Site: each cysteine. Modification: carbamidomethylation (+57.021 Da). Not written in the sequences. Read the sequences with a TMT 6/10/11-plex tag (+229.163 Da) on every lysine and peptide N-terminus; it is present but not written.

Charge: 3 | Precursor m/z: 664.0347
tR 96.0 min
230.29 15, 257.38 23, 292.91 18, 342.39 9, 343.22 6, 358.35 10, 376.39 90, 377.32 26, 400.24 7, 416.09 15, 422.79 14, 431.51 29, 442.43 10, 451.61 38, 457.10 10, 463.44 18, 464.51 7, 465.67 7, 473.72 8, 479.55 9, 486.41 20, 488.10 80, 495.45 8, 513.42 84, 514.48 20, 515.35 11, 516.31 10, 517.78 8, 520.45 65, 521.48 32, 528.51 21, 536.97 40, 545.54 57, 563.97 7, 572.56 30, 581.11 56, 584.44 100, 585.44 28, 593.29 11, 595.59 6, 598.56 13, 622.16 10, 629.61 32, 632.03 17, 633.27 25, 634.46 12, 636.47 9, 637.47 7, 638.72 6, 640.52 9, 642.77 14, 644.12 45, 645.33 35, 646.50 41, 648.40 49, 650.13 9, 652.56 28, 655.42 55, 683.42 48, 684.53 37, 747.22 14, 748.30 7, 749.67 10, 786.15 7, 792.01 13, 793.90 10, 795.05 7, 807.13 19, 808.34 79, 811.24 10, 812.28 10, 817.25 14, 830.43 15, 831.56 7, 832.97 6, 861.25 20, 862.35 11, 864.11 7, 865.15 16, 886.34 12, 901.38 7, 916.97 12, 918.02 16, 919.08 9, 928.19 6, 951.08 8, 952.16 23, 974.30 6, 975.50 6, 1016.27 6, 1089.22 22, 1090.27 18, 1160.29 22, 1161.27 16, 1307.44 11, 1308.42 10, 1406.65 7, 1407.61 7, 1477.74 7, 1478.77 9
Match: QQFNNLDAFVAHK 0.99
Chemical formula: C85[13C]8H142N22[15N]2O24 | Error: -0.8 ppm | Intensity explained: 43% | Cleavages seen: 10 of 12 | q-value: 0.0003 | Neutral mass: 1989.082 Da | Order not fixed by the main ion series: N4-L6
Matched peaks: y2++ 257.38; y3++ 292.91; y4++ 342.39; b1+ or y1-H2O+ 358.35; y1+ 376.39; y1+ isotope 377.32; y6++ 451.61; b2+ 486.41; b6++ 488.10; y2-H2O+ 495.45; y2+ 513.42; y2+ isotope 514.48; b7++ 545.54; b8++ 581.11; y3+ 584.44; y3+ isotope 585.44; b3+ 633.27; b3+ isotope 634.46; y4+ 683.42; b12++ 808.34; y12++ 817.25; y5+ 830.43; y5+ isotope 831.56; b10+ 1406.65; b10+ isotope 1407.61; b11+ 1477.74

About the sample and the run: This sample is of Homo sapiens origin. Sample details: run type: fraction series; material: hiPSC-derived pancreatic endocrine cells and adult pancreatic islets (mixed in TMT pool); extract: basic pH reversed-phase peptide fraction. Protein digestion was performed with trypsin. MS/MS on Orbitrap Fusion, fragmentation by CID. Fragment m/z values are accurate only to about 0.5.